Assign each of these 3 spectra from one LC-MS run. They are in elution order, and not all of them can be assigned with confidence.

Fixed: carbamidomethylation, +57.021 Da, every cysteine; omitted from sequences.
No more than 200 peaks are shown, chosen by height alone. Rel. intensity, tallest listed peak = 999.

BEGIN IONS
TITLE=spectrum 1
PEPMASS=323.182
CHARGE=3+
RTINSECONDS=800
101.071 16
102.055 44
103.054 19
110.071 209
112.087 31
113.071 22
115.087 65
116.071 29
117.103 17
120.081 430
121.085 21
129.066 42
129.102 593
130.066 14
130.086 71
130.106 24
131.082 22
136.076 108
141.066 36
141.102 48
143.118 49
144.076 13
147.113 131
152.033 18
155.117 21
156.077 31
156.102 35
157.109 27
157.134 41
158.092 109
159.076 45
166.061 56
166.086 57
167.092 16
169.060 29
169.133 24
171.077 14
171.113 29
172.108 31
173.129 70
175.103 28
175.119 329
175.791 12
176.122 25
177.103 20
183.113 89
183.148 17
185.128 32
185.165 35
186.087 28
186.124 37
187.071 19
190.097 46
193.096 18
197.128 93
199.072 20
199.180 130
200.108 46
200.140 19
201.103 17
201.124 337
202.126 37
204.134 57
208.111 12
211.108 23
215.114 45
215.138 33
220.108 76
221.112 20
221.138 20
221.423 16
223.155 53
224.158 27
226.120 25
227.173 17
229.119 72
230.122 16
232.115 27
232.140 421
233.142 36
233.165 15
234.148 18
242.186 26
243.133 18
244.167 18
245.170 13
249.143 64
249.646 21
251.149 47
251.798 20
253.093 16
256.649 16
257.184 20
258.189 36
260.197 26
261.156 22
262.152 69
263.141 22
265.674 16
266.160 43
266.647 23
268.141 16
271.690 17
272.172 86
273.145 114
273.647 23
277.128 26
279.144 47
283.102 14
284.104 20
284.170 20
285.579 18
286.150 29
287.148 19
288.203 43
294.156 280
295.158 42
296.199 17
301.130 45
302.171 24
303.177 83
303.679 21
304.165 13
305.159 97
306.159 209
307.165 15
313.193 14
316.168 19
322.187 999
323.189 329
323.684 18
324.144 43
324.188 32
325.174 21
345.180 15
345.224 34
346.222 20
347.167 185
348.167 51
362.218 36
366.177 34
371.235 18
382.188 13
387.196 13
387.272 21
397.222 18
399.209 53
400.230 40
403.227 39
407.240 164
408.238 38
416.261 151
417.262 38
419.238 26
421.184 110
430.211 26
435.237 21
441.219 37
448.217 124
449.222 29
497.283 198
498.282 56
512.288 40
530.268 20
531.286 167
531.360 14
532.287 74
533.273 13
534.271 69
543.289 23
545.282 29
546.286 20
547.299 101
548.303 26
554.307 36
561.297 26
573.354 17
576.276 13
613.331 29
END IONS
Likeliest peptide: unknown

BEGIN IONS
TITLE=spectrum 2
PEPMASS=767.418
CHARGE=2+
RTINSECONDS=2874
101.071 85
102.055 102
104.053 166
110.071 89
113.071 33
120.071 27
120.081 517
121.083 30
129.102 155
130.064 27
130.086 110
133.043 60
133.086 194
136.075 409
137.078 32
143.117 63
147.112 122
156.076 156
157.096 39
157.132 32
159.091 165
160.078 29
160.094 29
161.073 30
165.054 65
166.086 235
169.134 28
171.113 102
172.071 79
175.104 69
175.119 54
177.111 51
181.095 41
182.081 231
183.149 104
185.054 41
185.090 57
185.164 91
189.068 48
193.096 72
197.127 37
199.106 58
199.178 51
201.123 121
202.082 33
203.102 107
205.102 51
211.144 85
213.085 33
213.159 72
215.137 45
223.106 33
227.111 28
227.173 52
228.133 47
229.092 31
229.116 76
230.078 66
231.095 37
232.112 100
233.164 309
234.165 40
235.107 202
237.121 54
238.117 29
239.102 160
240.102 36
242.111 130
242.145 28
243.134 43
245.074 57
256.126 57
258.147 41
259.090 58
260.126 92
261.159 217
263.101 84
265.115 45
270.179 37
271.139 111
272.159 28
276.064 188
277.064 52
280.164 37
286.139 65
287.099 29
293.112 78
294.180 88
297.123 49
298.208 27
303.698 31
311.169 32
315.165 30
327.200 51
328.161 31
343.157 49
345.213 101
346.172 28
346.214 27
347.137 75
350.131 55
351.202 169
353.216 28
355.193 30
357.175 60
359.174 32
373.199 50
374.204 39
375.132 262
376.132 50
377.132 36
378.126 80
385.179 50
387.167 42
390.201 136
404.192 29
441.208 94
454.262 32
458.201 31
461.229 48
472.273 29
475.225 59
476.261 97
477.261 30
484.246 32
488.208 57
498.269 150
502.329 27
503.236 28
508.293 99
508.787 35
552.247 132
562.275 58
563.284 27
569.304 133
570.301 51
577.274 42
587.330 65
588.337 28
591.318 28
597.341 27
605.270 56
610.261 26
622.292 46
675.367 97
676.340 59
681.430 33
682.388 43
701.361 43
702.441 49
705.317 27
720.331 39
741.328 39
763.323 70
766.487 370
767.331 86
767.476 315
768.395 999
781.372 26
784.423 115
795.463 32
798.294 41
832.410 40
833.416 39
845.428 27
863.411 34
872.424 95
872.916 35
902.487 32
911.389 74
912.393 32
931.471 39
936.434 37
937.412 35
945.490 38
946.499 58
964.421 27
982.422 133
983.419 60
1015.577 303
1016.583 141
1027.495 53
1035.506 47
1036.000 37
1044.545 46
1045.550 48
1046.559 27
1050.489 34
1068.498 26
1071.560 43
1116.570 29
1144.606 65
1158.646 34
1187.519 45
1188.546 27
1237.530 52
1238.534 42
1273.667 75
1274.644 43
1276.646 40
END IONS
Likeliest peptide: unknown

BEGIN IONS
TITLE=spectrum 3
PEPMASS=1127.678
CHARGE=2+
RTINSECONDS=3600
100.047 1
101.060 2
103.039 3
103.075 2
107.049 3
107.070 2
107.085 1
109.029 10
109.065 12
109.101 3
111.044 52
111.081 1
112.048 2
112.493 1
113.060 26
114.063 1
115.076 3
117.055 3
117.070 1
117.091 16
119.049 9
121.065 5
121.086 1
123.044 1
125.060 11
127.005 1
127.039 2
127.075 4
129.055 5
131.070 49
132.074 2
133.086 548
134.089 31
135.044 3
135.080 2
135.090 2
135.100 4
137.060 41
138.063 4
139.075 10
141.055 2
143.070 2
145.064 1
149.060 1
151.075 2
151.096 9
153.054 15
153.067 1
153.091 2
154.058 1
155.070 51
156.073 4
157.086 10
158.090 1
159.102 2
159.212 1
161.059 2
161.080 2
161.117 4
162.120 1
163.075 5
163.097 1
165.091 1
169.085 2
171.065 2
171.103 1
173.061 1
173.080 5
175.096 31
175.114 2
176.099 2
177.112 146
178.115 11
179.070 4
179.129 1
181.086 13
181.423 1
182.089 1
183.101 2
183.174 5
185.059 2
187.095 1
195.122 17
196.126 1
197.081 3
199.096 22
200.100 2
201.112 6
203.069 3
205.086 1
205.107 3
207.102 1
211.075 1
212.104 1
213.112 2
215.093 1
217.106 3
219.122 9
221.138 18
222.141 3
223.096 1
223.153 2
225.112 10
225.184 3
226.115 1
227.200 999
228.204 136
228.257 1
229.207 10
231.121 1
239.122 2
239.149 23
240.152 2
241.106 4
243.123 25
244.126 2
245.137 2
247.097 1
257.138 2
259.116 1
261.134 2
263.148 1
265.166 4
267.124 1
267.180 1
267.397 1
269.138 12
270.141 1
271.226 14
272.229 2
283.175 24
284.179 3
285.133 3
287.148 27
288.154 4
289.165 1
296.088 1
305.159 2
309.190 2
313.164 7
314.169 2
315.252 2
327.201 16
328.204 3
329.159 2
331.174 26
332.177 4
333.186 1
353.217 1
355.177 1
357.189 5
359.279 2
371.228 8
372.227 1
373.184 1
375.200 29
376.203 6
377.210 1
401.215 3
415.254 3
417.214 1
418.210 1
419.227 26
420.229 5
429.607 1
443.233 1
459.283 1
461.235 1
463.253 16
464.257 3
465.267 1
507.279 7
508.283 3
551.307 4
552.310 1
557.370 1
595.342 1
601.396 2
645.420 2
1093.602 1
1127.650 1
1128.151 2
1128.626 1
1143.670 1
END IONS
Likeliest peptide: unassigned

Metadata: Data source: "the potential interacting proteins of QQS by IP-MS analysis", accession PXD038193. The sample was taken from Arabidopsis thaliana. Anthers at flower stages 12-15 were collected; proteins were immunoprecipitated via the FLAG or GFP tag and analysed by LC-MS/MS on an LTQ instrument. Experimental condition: material: anthers; time: flower stage 12-15; genotype: wild type; extract: anti-FLAG immunoprecipitation. Digestion protease: trypsin. Spectra from LTQ, fragmentation method HCD.